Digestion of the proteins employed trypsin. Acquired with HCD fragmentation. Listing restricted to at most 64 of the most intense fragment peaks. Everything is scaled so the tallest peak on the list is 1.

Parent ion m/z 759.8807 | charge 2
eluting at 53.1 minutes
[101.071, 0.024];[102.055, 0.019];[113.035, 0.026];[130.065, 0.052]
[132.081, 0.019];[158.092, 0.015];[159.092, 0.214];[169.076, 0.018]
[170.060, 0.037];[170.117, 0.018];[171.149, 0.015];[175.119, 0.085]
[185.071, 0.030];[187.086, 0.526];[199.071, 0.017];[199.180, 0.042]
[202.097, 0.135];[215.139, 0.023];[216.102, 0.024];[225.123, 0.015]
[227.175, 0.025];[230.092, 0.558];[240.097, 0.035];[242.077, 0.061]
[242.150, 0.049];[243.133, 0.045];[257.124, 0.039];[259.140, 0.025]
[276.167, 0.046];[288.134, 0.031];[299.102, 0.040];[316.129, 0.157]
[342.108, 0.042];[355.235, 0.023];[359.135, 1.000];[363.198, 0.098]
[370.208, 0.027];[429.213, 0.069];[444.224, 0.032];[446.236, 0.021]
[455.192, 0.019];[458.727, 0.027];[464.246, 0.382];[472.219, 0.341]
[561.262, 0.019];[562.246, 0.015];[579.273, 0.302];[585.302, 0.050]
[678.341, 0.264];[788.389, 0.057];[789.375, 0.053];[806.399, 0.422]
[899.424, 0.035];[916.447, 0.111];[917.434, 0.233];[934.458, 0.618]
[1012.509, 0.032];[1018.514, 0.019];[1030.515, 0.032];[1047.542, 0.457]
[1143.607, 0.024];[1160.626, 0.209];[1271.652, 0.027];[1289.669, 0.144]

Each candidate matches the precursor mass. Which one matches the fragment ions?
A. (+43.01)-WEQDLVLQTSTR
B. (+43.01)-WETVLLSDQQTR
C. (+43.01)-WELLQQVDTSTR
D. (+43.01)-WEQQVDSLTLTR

C ((+43.01)-WELLQQVDTSTR). Matched b and y ions per candidate: 8 for A, 6 for B, 15 for C and 6 for D.

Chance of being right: 0.90
Fragment assignments: 175.119 (y(1)), 276.167 (y(2)), 363.198 (y(3)), 464.246 (y(4)), 579.273 (y(5)), 678.341 (y(6)), 806.399 (y(7)), 934.458 (y(8)), 1047.542 (y(9)), 1160.626 (y(10)), 1289.669 (y(11)), 230.092 (b(1)), 359.135 (b(2)), 472.219 (b(3)), 585.302 (b(4)), 158.092 (y(1)-NH3), 259.140 (y(2)-NH3), 446.236 (y(4)-H2O), 561.262 (y(5)-H2O), 562.246 (y(5)-NH3), 788.389 (y(7)-H2O), 789.375 (y(7)-NH3), 916.447 (y(8)-H2O), 917.434 (y(8)-NH3), 458.727 (y(8)-H2O(2+)), 1030.515 (y(9)-NH3), 1143.607 (y(10)-NH3), 1271.652 (y(11)-H2O), 202.097 (a(1)), 444.224 (a(3)), 199.180 (int LL-CO), 215.139 (int EL-CO), 225.123 (int EL-H2O), 227.175 (int LL), 242.150 (int LQ), 243.133 (int EL), 257.124 (int QQ), 355.235 (int LLQ), 370.208 (int LQQ), 101.071 (Imm-Q), 102.055 (Imm-E), 159.092 (Imm-W)